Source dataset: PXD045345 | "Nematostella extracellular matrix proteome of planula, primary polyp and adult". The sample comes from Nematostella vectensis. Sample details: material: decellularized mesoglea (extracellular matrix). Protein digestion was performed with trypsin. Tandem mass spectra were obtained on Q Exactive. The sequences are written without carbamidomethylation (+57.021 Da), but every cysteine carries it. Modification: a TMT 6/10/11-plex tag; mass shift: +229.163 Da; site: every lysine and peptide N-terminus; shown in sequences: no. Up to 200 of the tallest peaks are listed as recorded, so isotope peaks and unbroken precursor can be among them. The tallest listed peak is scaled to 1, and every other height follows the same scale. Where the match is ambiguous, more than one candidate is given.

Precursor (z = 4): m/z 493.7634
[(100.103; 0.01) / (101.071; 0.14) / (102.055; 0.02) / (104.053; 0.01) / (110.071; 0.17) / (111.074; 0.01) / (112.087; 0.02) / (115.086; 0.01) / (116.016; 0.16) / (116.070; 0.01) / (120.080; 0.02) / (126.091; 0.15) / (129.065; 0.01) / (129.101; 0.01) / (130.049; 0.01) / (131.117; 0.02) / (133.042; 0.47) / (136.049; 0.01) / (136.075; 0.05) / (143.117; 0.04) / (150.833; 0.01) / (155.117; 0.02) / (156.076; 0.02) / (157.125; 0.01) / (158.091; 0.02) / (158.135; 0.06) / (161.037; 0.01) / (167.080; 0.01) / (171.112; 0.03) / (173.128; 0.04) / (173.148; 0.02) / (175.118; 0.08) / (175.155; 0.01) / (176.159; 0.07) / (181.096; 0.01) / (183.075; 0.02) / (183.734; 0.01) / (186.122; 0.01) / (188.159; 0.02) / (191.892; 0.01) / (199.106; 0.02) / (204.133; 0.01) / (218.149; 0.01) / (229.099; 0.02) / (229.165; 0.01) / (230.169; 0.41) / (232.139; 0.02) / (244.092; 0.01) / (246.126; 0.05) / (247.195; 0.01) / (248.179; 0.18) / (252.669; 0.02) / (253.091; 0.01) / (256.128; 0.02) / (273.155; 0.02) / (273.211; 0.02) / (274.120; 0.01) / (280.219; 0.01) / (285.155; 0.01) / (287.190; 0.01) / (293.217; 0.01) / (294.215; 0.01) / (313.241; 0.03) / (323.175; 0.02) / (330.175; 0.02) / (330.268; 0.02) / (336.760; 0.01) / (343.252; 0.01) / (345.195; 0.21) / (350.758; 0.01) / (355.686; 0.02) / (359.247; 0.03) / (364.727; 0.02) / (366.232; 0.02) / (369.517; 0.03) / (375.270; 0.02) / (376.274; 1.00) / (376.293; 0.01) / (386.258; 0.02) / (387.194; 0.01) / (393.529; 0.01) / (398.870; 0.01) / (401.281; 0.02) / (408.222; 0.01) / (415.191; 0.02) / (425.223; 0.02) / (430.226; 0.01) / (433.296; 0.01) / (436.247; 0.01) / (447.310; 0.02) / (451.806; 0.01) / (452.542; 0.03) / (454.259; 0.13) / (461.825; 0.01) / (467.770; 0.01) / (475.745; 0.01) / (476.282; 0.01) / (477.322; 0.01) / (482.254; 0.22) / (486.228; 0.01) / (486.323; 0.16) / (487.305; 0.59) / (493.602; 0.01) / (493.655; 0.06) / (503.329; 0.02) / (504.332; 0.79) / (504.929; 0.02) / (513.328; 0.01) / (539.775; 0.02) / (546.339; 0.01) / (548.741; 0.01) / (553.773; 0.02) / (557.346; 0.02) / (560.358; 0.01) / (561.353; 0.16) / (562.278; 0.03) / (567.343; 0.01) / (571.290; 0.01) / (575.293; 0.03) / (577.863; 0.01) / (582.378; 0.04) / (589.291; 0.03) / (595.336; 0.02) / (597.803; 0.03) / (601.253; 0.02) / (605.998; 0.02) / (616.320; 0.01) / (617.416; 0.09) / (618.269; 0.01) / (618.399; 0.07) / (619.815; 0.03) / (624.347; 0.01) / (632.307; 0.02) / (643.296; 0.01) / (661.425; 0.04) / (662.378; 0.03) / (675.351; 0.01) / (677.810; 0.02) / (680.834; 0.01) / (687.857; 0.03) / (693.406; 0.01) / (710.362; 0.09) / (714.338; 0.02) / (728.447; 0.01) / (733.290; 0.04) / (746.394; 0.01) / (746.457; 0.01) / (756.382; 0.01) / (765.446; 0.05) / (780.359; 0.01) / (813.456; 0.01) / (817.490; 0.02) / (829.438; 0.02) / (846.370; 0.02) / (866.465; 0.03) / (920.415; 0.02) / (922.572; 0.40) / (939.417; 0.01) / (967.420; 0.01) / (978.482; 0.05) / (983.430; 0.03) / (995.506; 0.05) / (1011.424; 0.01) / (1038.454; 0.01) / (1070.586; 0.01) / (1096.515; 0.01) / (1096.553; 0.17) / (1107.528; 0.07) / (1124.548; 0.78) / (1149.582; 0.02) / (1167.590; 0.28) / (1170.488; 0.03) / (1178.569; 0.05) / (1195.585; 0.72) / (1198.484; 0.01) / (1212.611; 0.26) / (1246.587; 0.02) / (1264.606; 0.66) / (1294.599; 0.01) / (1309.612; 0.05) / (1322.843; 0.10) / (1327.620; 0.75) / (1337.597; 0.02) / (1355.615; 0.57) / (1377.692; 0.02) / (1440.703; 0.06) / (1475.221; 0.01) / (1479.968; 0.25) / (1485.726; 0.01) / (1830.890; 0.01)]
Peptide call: DHIDREEACIQK - confident
PTMs: only the fixed ones | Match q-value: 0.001 | Observed mass: 1971.024 Da | Order taken from the database: none
Peak identities: immonium Q (101.071); immonium E (102.055); immonium H (110.071); immonium H+i (111.074); immonium R-NH3 (112.087); immonium C(cam) (133.042); intact tag (230.169); internal CI-CO (246.126); y2(2+) (252.669); internal CI (274.120); b1 (345.195); b4(2+) (355.686); y1-NH3 (359.247); y1 (376.274); internal REE (415.191); b5-NH3(2+) (425.223); b9(3+) (452.542); a2 (454.259); b2 (482.254); internal REEA (486.228); y2-H2O (486.323); y2-NH3 (487.305); y2 (504.332); b7-H2O(2+) (553.773); a3 (567.343); b8-H2O(2+) (589.291); b3 (595.336); y3 (617.416); y9-NH3(2+) (680.834); b4 (710.362); b5 (866.465); b6-NH3 (978.482); b6 (995.506); a7 (1096.553); b7-NH3 (1107.528); b7 (1124.548); a8 (1167.590); b8-NH3 (1178.569); b8 (1195.585); a9 (1327.620); b9-H2O (1337.597); b9 (1355.615); y9 (1377.692)